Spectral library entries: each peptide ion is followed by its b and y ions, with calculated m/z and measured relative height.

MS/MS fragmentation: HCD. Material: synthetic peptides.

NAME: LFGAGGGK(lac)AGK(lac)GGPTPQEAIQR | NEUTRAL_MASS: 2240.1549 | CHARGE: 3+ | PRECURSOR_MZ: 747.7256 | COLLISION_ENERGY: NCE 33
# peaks
841.45 <100>(y15^2) 841.45 <100>(y7) 421.23 <36>(y7^2) 1153.60 <33>(y11)
1039.55 <26>(y9) 616.34 <19>(y5) 487.30 <15>(y4) 175.12 <14>(y1)
1096.57 <13>(y10) 744.40 <13>(y6) 318.18 <12>(b3) 303.18 <10>(y2)
942.50 <9>(y8) 261.16 <9>(b2) 760.40 <7>(b8) 416.26 <6>(y3)
831.44 <6>(b9) 1202.62 <5>(b13) 1410.73 <5>(y13) 813.42 <5>(b17^2)
520.28 <4>(y9^2) 577.30 <4>(y11^2) 888.46 <3>(b10) 1088.57 <3>(b11)
1481.77 <2>(y14) 389.22 <2>(b4) 548.79 <2>(y10^2) 1353.71 <2>(y12)
503.26 <2>(b6) 1400.72 <2>(b15) 1145.59 <2>(b12) 898.47 <2>(y17^2)
650.34 <1>(b14^2) 446.24 <1>(b5) 560.28 <1>(b7) 471.75 <1>(y8^2)

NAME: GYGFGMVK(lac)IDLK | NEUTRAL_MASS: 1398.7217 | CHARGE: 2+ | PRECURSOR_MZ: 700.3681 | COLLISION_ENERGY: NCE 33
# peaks
975.55 <100>(y8) 688.42 <53>(y5) 278.11 <48>(b3) 787.49 <47>(y6)
221.09 <43>(b2) 147.11 <38>(y1) 260.20 <34>(y2) 375.22 <32>(y3)
1179.64 <31>(y10) 488.31 <27>(y4) 918.53 <21>(y7) 1122.62 <13>(y9)
482.20 <4>(b5) 425.18 <3>(b4)

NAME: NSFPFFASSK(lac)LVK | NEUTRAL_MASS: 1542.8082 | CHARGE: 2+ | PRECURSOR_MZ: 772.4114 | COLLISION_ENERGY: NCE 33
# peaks
1195.67 <100>(y10) 951.55 <59>(y8) 349.15 <59>(b3) 804.48 <42>(y7)
1098.62 <42>(y9) 202.08 <35>(b2) 733.45 <35>(y6) 147.11 <30>(y1)
598.34 <14>(y10^2) 559.38 <12>(y4) 359.27 <10>(y3) 646.41 <9>(y5)
246.18 <9>(y2)

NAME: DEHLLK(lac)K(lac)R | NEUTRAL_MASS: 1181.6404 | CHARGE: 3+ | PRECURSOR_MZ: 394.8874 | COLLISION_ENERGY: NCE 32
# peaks
375.24 <100>(y2) 575.35 <69>(y3) 175.12 <46>(y1) 382.14 <36>(b3)
495.22 <30>(b4) 688.44 <17>(y4) 288.18 <16>(y3^2) 608.30 <16>(b5)
469.79 <14>(y6^2) 188.12 <8>(y2^2) 344.72 <7>(y4^2) 801.52 <7>(y5)
534.31 <3>(y7^2) 808.42 <2>(b6) 245.08 <2>(b2) 248.11 <2>(b4^2)
401.26 <2>(y5^2) 404.71 <1>(b6^2)

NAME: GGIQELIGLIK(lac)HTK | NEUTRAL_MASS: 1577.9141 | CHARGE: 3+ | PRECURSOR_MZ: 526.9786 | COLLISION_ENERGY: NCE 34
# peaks
868.53 <100>(y7) 585.34 <42>(y4) 698.42 <39>(y5) 385.22 <31>(y3)
981.61 <30>(y8) 228.13 <24>(b3) 248.16 <21>(y2) 434.77 <20>(y7^2)
491.31 <19>(y8^2) 811.50 <19>(y6) 547.85 <13>(y9^2) 1094.69 <13>(y9)
115.05 <7>(b2) 147.11 <6>(y1)

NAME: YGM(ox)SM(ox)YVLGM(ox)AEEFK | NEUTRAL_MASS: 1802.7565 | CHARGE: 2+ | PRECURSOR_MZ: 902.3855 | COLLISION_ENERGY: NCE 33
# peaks
827.36 <100>(y7) 294.18 <96>(y2) 940.44 <72>(y8) 147.11 <62>(y1)
368.13 <51>(b3) 221.09 <49>(b2) 623.30 <44>(y5) 1202.58 <32>(y10)
423.22 <31>(y3) 552.27 <28>(y4) 1039.51 <18>(y9) 770.34 <15>(y6)

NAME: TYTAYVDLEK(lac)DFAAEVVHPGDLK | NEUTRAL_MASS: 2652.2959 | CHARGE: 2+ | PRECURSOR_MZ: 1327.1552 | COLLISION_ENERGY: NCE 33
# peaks
529.30 <100>(y5) 265.12 <41>(b2) 666.36 <28>(y6) 366.17 <27>(b3)
437.20 <18>(b4) 432.25 <17>(y4) 260.20 <17>(y2) 1064.57 <12>(y10)
765.43 <10>(y7) 1397.71 <10>(y13) 1135.61 <8>(y11) 600.27 <8>(b5)
864.49 <7>(y8) 147.11 <5>(y1)

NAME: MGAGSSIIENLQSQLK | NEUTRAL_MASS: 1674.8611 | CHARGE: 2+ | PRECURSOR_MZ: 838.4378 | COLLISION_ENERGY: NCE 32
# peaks
1072.60 <100>(y9) 959.52 <61>(y8) 189.07 <45>(b2) 260.20 <44>(y2)
830.47 <42>(y7) 147.11 <38>(y1) 475.29 <37>(y4) 260.11 <26>(b3)
1272.72 <25>(y11) 603.35 <25>(y5) 1185.68 <22>(y10) 716.43 <19>(y6)
317.13 <17>(b4) 1416.77 <15>(y13) 404.16 <12>(b5) 960.45 <10>(b10)
388.26 <9>(y3) 1359.75 <8>(y12) 604.28 <6>(b7) 491.19 <6>(b6)
1288.62 <2>(b13) 1544.83 <2>(y15) 772.92 <1>(y15^2) 1201.59 <1>(b12)
744.41 <1>(y14^2) 1487.81 <1>(y14)

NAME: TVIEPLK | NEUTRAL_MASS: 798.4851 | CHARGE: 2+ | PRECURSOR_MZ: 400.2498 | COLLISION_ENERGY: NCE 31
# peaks
486.29 <100>(y4) 260.20 <44>(y2) 314.21 <39>(b3) 147.11 <18>(y1)
540.30 <5>(b5) 201.12 <3>(b2) 653.39 <1>(b6) 243.65 <1>(y4^2)
349.73 <1>(y6^2) 443.25 <1>(b4)

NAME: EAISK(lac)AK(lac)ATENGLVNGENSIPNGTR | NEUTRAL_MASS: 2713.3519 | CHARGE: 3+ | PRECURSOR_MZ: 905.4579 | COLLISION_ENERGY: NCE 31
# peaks
544.28 <100>(y5) 314.17 <33>(b3) 175.12 <30>(y1) 1158.55 <22>(y11)
657.37 <21>(y6) 858.44 <21>(y8) 1044.51 <19>(y10) 744.40 <13>(y7)
401.20 <12>(b4) 472.26 <11>(b8^2) 1257.62 <10>(y12) 1257.64 <10>(y23^2)
672.36 <9>(b6) 276.17 <8>(y2) 672.84 <8>(b12^2) 201.09 <8>(b2)
1191.59 <8>(b22^2) 1344.66 <7>(b12) 329.19 <6>(y6^2) 872.47 <5>(b7)
987.49 <4>(y9) 1427.72 <4>(y14) 579.78 <4>(y11^2) 447.23 <4>(y4)
714.37 <4>(y14^2) 629.31 <4>(y12^2) 771.39 <3>(y15^2) 943.51 <3>(b8)
601.32 <3>(b5) 1287.64 <1>(b11) 729.38 <1>(b13^2)